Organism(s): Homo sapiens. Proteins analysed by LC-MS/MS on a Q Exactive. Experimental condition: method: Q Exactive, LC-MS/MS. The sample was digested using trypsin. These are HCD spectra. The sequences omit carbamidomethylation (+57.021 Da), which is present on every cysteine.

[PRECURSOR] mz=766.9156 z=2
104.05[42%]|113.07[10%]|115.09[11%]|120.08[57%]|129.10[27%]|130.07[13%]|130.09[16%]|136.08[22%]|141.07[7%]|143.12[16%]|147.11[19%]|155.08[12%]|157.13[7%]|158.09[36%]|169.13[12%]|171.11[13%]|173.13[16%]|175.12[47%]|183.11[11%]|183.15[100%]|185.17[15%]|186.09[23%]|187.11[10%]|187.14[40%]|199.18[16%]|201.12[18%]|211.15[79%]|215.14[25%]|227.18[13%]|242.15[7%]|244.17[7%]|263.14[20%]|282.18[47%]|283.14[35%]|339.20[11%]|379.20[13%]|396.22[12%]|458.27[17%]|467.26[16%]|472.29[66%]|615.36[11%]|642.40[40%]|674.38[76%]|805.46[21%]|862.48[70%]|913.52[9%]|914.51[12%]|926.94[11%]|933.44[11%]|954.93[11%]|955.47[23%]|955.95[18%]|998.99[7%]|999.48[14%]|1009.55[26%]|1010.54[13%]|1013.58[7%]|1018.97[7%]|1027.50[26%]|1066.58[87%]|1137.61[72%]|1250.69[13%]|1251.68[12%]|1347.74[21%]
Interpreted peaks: none
Call: unidentified
Measured neutral mass: 1531.817 Da